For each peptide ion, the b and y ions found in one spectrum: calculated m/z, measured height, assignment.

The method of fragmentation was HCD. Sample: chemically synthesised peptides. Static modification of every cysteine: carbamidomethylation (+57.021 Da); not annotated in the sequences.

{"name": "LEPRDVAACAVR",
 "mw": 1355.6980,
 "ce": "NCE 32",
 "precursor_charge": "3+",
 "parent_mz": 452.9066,
 "peakList": [
  {"mz": 175.119, "int": 600, "label": "y1"},
  {"mz": 243.134, "int": 700, "label": "b2"},
  {"mz": 253.131, "int": 100, "label": "y4^2+"},
  {"mz": 274.187, "int": 200, "label": "y2"},
  {"mz": 345.224, "int": 500, "label": "y3"},
  {"mz": 505.255, "int": 900, "label": "y4"},
  {"mz": 509.267, "int": 100, "label": "y9^2+"},
  {"mz": 557.793, "int": 10000, "label": "y10^2+"},
  {"mz": 576.292, "int": 900, "label": "y5"},
  {"mz": 611.315, "int": 200, "label": "b5"},
  {"mz": 622.314, "int": 500, "label": "y11^2+"},
  {"mz": 647.329, "int": 400, "label": "y6"},
  {"mz": 710.383, "int": 200, "label": "b6"},
  {"mz": 746.398, "int": 200, "label": "y7"},
  {"mz": 781.420, "int": 200, "label": "b7"},
  {"mz": 861.425, "int": 400, "label": "y8"}
]}

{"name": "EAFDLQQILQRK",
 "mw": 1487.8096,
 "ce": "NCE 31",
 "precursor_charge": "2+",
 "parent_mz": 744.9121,
 "peakList": [
  {"mz": 147.113, "int": 1846, "label": "y1"},
  {"mz": 201.087, "int": 4460, "label": "b2"},
  {"mz": 303.214, "int": 2000, "label": "y2"},
  {"mz": 431.272, "int": 3230, "label": "y3"},
  {"mz": 463.182, "int": 2615, "label": "b4"},
  {"mz": 513.825, "int": 3230, "label": "y8^2+"},
  {"mz": 544.357, "int": 6152, "label": "y4"},
  {"mz": 571.338, "int": 3384, "label": "y9^2+"},
  {"mz": 576.266, "int": 1538, "label": "b5"},
  {"mz": 644.872, "int": 4768, "label": "y10^2+"},
  {"mz": 657.441, "int": 5386, "label": "y5"},
  {"mz": 680.391, "int": 2153, "label": "y11^2+"},
  {"mz": 704.325, "int": 769, "label": "b6"},
  {"mz": 785.499, "int": 7998, "label": "y6"},
  {"mz": 832.384, "int": 769, "label": "b7"},
  {"mz": 913.558, "int": 10000, "label": "y7"},
  {"mz": 1026.642, "int": 4768, "label": "y8"},
  {"mz": 1141.669, "int": 4768, "label": "y9"},
  {"mz": 1288.737, "int": 2000, "label": "y10"}
]}

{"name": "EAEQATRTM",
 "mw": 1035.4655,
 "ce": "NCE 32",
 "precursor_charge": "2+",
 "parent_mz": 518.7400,
 "peakList": [
  {"mz": 150.058, "int": 900, "label": "y1"},
  {"mz": 201.087, "int": 2000, "label": "b2"},
  {"mz": 251.106, "int": 1200, "label": "y2"},
  {"mz": 330.130, "int": 400, "label": "b3"},
  {"mz": 354.179, "int": 200, "label": "y6^2+"},
  {"mz": 407.207, "int": 2500, "label": "y3"},
  {"mz": 508.255, "int": 6201, "label": "y4"},
  {"mz": 579.292, "int": 10000, "label": "y5"},
  {"mz": 707.350, "int": 5801, "label": "y6"},
  {"mz": 786.374, "int": 400, "label": "b7"},
  {"mz": 836.393, "int": 3401, "label": "y7"},
  {"mz": 907.430, "int": 600, "label": "y8"}
]}

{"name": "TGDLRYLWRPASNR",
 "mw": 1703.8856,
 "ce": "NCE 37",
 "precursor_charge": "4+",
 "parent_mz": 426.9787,
 "peakList": [
  {"mz": 159.076, "int": 500, "label": "b2"},
  {"mz": 175.119, "int": 1600, "label": "y1"},
  {"mz": 272.646, "int": 800, "label": "y5^2+"},
  {"mz": 274.103, "int": 100, "label": "b3"},
  {"mz": 289.162, "int": 200, "label": "y2"},
  {"mz": 350.696, "int": 300, "label": "y6^2+"},
  {"mz": 376.194, "int": 600, "label": "y3"},
  {"mz": 440.242, "int": 400, "label": "y10^3+"},
  {"mz": 443.736, "int": 1000, "label": "y7^2+"},
  {"mz": 447.231, "int": 900, "label": "y4"},
  {"mz": 477.937, "int": 10000, "label": "y11^3+"},
  {"mz": 500.278, "int": 1100, "label": "y8^2+"},
  {"mz": 510.932, "int": 100, "label": "b13^3+"},
  {"mz": 516.279, "int": 800, "label": "y12^3+"},
  {"mz": 535.287, "int": 2000, "label": "y13^3+"},
  {"mz": 544.284, "int": 5698, "label": "y5"},
  {"mz": 581.809, "int": 2900, "label": "y9^2+"},
  {"mz": 629.838, "int": 800, "label": "b10^2+"}
]}

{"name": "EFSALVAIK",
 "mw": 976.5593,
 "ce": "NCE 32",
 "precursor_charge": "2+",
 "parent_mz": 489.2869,
 "peakList": [
  {"mz": 147.113, "int": 4900, "label": "y1"},
  {"mz": 260.197, "int": 3401, "label": "y2"},
  {"mz": 272.197, "int": 300, "label": "y5^2+"},
  {"mz": 277.118, "int": 1000, "label": "b2"},
  {"mz": 331.234, "int": 7500, "label": "y3"},
  {"mz": 351.231, "int": 300, "label": "y7^2+"},
  {"mz": 424.766, "int": 100, "label": "y8^2+"},
  {"mz": 430.302, "int": 7500, "label": "y4"},
  {"mz": 543.386, "int": 8599, "label": "y5"},
  {"mz": 614.424, "int": 4399, "label": "y6"},
  {"mz": 701.456, "int": 10000, "label": "y7"},
  {"mz": 848.524, "int": 500, "label": "y8"}
]}

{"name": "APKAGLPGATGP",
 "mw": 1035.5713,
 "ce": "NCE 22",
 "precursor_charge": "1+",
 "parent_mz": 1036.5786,
 "peakList": [
  {"mz": 499.251, "int": 10000, "label": "y6"},
  {"mz": 538.335, "int": 3701, "label": "b6"},
  {"mz": 612.335, "int": 400, "label": "y7"},
  {"mz": 635.388, "int": 400, "label": "b7"},
  {"mz": 669.357, "int": 1000, "label": "y8"},
  {"mz": 692.409, "int": 400, "label": "b8"},
  {"mz": 740.394, "int": 500, "label": "y9"},
  {"mz": 763.446, "int": 2300, "label": "b9"},
  {"mz": 864.494, "int": 3201, "label": "b10"},
  {"mz": 868.489, "int": 3401, "label": "y10"},
  {"mz": 921.515, "int": 2500, "label": "b11"}
]}

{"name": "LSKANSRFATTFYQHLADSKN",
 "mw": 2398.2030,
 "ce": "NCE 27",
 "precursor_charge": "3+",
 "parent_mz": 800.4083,
 "peakList": [
  {"mz": 133.061, "int": 2308, "label": "y1"},
  {"mz": 261.156, "int": 769, "label": "y2"},
  {"mz": 348.188, "int": 5385, "label": "y3"},
  {"mz": 392.701, "int": 769, "label": "y7^2+"},
  {"mz": 463.215, "int": 1538, "label": "y4"},
  {"mz": 534.252, "int": 2308, "label": "y5"},
  {"mz": 589.320, "int": 769, "label": "b11^2+"},
  {"mz": 647.336, "int": 2308, "label": "y6"},
  {"mz": 662.854, "int": 2308, "label": "b12^2+"},
  {"mz": 744.386, "int": 2308, "label": "b13^2+"},
  {"mz": 784.395, "int": 2308, "label": "y7"},
  {"mz": 808.415, "int": 2308, "label": "b14^2+"},
  {"mz": 876.944, "int": 3846, "label": "b15^2+"},
  {"mz": 912.453, "int": 1538, "label": "y8"},
  {"mz": 933.487, "int": 3846, "label": "b16^2+"},
  {"mz": 969.005, "int": 2308, "label": "b17^2+"},
  {"mz": 1000.485, "int": 1538, "label": "y17^2+"},
  {"mz": 1026.519, "int": 10000, "label": "b18^2+"},
  {"mz": 1036.003, "int": 3077, "label": "y18^2+"},
  {"mz": 1070.035, "int": 2308, "label": "b19^2+"},
  {"mz": 1075.517, "int": 769, "label": "y9"},
  {"mz": 1100.051, "int": 1538, "label": "y19^2+"},
  {"mz": 1134.082, "int": 2308, "label": "b20^2+"}
]}

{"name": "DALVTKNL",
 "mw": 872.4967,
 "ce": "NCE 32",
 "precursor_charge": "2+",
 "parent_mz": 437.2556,
 "peakList": [
  {"mz": 132.102, "int": 833, "label": "y1"},
  {"mz": 187.071, "int": 10000, "label": "b2"},
  {"mz": 246.145, "int": 2262, "label": "y2"},
  {"mz": 300.155, "int": 5479, "label": "b3"},
  {"mz": 374.240, "int": 5239, "label": "y3"},
  {"mz": 399.224, "int": 595, "label": "b4"},
  {"mz": 475.287, "int": 9404, "label": "y4"},
  {"mz": 500.271, "int": 357, "label": "b5"},
  {"mz": 574.356, "int": 5713, "label": "y5"},
  {"mz": 628.366, "int": 238, "label": "b6"},
  {"mz": 687.440, "int": 1548, "label": "y6"},
  {"mz": 742.409, "int": 595, "label": "b7"}
]}

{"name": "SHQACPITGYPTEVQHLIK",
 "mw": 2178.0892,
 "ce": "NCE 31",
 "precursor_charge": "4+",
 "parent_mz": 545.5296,
 "peakList": [
  {"mz": 147.113, "int": 1600, "label": "y1"},
  {"mz": 187.144, "int": 200, "label": "y3^2+"},
  {"mz": 225.098, "int": 1500, "label": "b2"},
  {"mz": 260.197, "int": 1100, "label": "y2"},
  {"mz": 292.616, "int": 900, "label": "b5^2+"},
  {"mz": 341.142, "int": 1500, "label": "b6^2+"},
  {"mz": 353.157, "int": 1200, "label": "b3"},
  {"mz": 355.541, "int": 300, "label": "y9^3+"},
  {"mz": 373.281, "int": 500, "label": "y3"},
  {"mz": 424.194, "int": 1801, "label": "b4"},
  {"mz": 433.758, "int": 200, "label": "y7^2+"},
  {"mz": 448.208, "int": 900, "label": "b8^2+"},
  {"mz": 476.719, "int": 200, "label": "b9^2+"},
  {"mz": 484.282, "int": 500, "label": "y8^2+"},
  {"mz": 510.340, "int": 800, "label": "y4"},
  {"mz": 532.631, "int": 200, "label": "y14^3+"},
  {"mz": 532.809, "int": 10000, "label": "y9^2+"},
  {"mz": 584.225, "int": 7700, "label": "b5"},
  {"mz": 614.340, "int": 1700, "label": "y10^2+"},
  {"mz": 638.398, "int": 600, "label": "y5"},
  {"mz": 642.851, "int": 800, "label": "y11^2+"},
  {"mz": 652.340, "int": 200, "label": "y17^3+"},
  {"mz": 681.277, "int": 200, "label": "b6"},
  {"mz": 693.375, "int": 2400, "label": "y12^2+"},
  {"mz": 737.467, "int": 1000, "label": "y6"},
  {"mz": 749.917, "int": 200, "label": "y13^2+"},
  {"mz": 794.361, "int": 600, "label": "b7"},
  {"mz": 866.509, "int": 1200, "label": "y7"},
  {"mz": 967.557, "int": 1500, "label": "y8"},
  {"mz": 1064.610, "int": 3999, "label": "y9"},
  {"mz": 1284.695, "int": 200, "label": "y11"}
]}

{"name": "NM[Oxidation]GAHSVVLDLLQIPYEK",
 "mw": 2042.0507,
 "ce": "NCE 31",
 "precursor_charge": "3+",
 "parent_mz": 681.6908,
 "peakList": [
  {"mz": 147.113, "int": 1000, "label": "y1"},
  {"mz": 262.086, "int": 500, "label": "b2"},
  {"mz": 268.639, "int": 200, "label": "y4^2+"},
  {"mz": 276.155, "int": 1000, "label": "y2"},
  {"mz": 307.621, "int": 200, "label": "b6^2+"},
  {"mz": 357.155, "int": 600, "label": "b7^2+"},
  {"mz": 406.690, "int": 1200, "label": "b8^2+"},
  {"mz": 439.219, "int": 700, "label": "y3"},
  {"mz": 445.753, "int": 100, "label": "y7^2+"},
  {"mz": 463.232, "int": 600, "label": "b9^2+"},
  {"mz": 520.745, "int": 5698, "label": "b10^2+"},
  {"mz": 527.203, "int": 200, "label": "b5"},
  {"mz": 536.271, "int": 10000, "label": "y4"},
  {"mz": 577.287, "int": 1300, "label": "b11^2+"},
  {"mz": 614.235, "int": 200, "label": "b6"},
  {"mz": 649.356, "int": 3301, "label": "y5"},
  {"mz": 697.858, "int": 100, "label": "b13^2+"},
  {"mz": 713.304, "int": 1801, "label": "b7"},
  {"mz": 754.401, "int": 200, "label": "b14^2+"},
  {"mz": 777.414, "int": 3201, "label": "y6"},
  {"mz": 812.372, "int": 2800, "label": "b8"},
  {"mz": 890.498, "int": 2700, "label": "y7"},
  {"mz": 891.493, "int": 1100, "label": "y16^2+"},
  {"mz": 925.456, "int": 800, "label": "b9"},
  {"mz": 1003.582, "int": 700, "label": "y8"},
  {"mz": 1040.483, "int": 4099, "label": "b10"},
  {"mz": 1118.609, "int": 1600, "label": "y9"},
  {"mz": 1153.567, "int": 1600, "label": "b11"},
  {"mz": 1231.693, "int": 500, "label": "y10"},
  {"mz": 1266.651, "int": 200, "label": "b12"}
]}

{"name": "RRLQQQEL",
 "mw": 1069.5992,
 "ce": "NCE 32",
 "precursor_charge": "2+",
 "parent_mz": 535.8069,
 "peakList": [
  {"mz": 132.102, "int": 2000, "label": "y1"},
  {"mz": 261.145, "int": 700, "label": "y2"},
  {"mz": 277.680, "int": 900, "label": "b4^2+"},
  {"mz": 313.210, "int": 700, "label": "b2"},
  {"mz": 341.709, "int": 3799, "label": "b5^2+"},
  {"mz": 389.203, "int": 800, "label": "y3"},
  {"mz": 405.738, "int": 3799, "label": "b6^2+"},
  {"mz": 426.294, "int": 500, "label": "b3"},
  {"mz": 470.260, "int": 10000, "label": "b7^2+"},
  {"mz": 554.352, "int": 1200, "label": "b4"},
  {"mz": 682.411, "int": 900, "label": "b5"},
  {"mz": 758.404, "int": 400, "label": "y6"},
  {"mz": 914.505, "int": 800, "label": "y7"}
]}

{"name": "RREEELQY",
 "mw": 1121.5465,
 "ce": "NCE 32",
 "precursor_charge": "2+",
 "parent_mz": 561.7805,
 "peakList": [
  {"mz": 182.081, "int": 2600, "label": "y1"},
  {"mz": 286.151, "int": 1801, "label": "b4^2+"},
  {"mz": 310.140, "int": 1100, "label": "y2"},
  {"mz": 313.210, "int": 1200, "label": "b2"},
  {"mz": 350.672, "int": 6201, "label": "b5^2+"},
  {"mz": 407.214, "int": 3799, "label": "b6^2+"},
  {"mz": 471.244, "int": 10000, "label": "b7^2+"},
  {"mz": 571.295, "int": 800, "label": "b4"},
  {"mz": 700.337, "int": 900, "label": "b5"},
  {"mz": 813.421, "int": 1000, "label": "b6"},
  {"mz": 941.480, "int": 500, "label": "b7"},
  {"mz": 966.453, "int": 500, "label": "y7"}
]}

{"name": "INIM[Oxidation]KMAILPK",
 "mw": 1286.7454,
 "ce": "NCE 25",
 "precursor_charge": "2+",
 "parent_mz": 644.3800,
 "peakList": [
  {"mz": 228.134, "int": 2727, "label": "b2"},
  {"mz": 244.166, "int": 10000, "label": "y2"},
  {"mz": 341.218, "int": 909, "label": "b3"},
  {"mz": 357.250, "int": 1818, "label": "y3"},
  {"mz": 530.817, "int": 3635, "label": "y9^2+"},
  {"mz": 587.838, "int": 2727, "label": "y10^2+"},
  {"mz": 800.506, "int": 909, "label": "y7"},
  {"mz": 931.510, "int": 1818, "label": "b8"},
  {"mz": 947.542, "int": 909, "label": "y8"},
  {"mz": 1044.594, "int": 4546, "label": "b9"}
]}